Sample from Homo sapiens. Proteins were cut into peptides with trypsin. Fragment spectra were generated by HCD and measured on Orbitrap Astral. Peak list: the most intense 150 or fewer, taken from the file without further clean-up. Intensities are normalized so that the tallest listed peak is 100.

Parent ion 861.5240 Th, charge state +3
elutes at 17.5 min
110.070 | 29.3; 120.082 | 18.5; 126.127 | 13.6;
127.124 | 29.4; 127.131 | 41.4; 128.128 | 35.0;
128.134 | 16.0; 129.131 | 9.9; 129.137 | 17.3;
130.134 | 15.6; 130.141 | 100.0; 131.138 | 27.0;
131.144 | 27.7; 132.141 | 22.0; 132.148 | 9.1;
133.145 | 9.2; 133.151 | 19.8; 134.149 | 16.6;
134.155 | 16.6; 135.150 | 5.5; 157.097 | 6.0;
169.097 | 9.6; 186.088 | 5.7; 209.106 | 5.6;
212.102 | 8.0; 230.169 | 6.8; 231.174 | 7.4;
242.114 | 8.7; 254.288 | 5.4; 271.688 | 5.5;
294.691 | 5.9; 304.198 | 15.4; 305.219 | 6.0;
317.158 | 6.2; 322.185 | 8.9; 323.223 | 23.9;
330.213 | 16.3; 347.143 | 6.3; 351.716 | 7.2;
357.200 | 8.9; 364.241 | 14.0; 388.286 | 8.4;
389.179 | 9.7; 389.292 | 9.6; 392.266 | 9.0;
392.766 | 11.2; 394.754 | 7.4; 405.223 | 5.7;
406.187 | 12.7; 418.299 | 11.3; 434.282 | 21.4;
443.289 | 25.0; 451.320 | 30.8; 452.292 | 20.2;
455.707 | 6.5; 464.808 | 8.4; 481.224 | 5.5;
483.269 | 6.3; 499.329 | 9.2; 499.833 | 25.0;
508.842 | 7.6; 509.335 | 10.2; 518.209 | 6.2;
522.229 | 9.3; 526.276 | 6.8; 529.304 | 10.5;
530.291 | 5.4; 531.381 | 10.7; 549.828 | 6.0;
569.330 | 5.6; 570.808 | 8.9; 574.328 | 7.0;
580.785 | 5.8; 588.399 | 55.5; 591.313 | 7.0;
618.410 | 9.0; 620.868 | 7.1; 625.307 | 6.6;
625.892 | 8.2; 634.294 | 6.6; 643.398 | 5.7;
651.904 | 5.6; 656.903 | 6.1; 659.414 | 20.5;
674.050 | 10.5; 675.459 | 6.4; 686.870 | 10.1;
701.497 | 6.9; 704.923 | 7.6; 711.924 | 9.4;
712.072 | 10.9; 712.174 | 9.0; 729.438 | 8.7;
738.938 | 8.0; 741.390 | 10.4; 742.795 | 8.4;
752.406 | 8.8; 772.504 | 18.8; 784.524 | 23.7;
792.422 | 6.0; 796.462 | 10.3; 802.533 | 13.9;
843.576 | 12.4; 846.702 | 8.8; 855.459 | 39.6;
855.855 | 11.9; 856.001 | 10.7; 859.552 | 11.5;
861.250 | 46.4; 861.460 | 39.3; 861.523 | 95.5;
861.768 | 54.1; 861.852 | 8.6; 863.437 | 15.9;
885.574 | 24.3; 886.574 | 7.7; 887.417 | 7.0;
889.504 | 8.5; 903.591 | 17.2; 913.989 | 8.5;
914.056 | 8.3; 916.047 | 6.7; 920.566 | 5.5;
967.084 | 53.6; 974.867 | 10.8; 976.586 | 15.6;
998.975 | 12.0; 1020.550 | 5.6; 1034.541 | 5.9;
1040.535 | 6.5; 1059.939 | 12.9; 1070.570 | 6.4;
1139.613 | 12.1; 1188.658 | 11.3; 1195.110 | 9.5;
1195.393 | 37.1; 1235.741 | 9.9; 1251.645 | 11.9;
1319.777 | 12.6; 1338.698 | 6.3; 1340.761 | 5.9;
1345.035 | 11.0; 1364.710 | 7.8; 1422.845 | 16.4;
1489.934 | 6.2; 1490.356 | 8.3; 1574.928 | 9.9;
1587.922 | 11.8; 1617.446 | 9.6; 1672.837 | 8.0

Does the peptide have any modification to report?
The answer is yes: a TMTpro tag on the N-terminus and a TMTpro tag on K19.

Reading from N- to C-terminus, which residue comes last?
K, that is, lysine.

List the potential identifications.
(tmtpro)-LIGLTTIFSATALGFLAHK(tmtpro) [almost certain]

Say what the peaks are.
451.320 y1 | 294.691 y2++ | 659.414 y3 | 330.213 y3++ | 772.504 y4 | 976.586 y6 | 418.299 b1 | 531.381 b2 | 588.399 b3 | 701.497 b4 | 802.533 b5 | 903.591 b6 | 1422.845 b11 | 784.524 b5-H2O | 885.574 b6-H2O | 855.855 precursor-NH3+++ | 861.523 precursor+++ | 322.185 int(LAH) | 110.070 Imm-H | 120.082 Imm-F | 126.127 tag reporter | 127.124 tag reporter | 127.131 tag reporter | 128.128 tag reporter | 128.134 tag reporter | 129.131 tag reporter | 129.137 tag reporter | 130.134 tag reporter | 130.141 tag reporter | 131.138 tag reporter | 131.144 tag reporter | 132.141 tag reporter | 132.148 tag reporter | 133.145 tag reporter | 133.151 tag reporter | 134.149 tag reporter | 134.155 tag reporter | 135.150 tag reporter | 861.852 precursor+++ M+1 | 886.574 b6-H2O M+1